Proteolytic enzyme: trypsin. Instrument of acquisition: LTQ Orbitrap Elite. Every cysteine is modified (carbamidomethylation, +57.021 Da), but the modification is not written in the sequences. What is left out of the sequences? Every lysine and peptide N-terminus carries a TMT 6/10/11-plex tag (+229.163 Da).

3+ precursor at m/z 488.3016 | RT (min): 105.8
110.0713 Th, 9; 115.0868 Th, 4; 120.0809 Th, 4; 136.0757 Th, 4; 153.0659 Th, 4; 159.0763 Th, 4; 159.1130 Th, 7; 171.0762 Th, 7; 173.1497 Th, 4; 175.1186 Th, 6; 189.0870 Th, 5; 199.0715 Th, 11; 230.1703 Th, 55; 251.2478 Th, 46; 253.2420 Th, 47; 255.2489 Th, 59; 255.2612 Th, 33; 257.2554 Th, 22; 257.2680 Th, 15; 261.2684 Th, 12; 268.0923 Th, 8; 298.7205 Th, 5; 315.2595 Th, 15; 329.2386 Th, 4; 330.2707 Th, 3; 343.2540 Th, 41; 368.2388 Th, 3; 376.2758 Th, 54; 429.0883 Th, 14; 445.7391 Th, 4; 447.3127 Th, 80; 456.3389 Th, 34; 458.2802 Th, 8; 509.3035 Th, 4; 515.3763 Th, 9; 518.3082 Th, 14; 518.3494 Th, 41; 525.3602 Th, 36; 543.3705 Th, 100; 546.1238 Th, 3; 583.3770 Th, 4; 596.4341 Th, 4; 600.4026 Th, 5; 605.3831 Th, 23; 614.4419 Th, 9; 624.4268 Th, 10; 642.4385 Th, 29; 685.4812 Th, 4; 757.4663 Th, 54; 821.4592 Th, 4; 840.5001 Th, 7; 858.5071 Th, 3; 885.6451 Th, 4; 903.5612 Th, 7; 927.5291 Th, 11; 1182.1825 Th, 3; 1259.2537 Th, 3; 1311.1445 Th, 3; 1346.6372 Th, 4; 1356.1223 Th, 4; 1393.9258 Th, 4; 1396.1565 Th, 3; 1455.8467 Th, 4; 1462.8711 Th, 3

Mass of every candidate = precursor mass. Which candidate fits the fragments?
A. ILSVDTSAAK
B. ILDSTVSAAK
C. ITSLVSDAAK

Answer A: ILSVDTSAAK. The b and y ions that match come to 11 for A, 7 for B and 4 for C.

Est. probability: 99%
Explained peaks: y1 (376.2758), y2 (447.3127), y3 (518.3494), y4 (605.3831), y6 (821.4592), b1 (343.2540), b2 (456.3389), b3 (543.3705), b4 (642.4385), b5 (757.4663), b6 (858.5071), b3-H2O (525.3602), b4-H2O (624.4268), b6-H2O (840.5001), b7-H2O (927.5291), a1 (315.2595), a3 (515.3763), a4 (614.4419), int. SA (159.0763), int. TS-H2O (171.0762), int. TS (189.0870), tag ion (230.1703)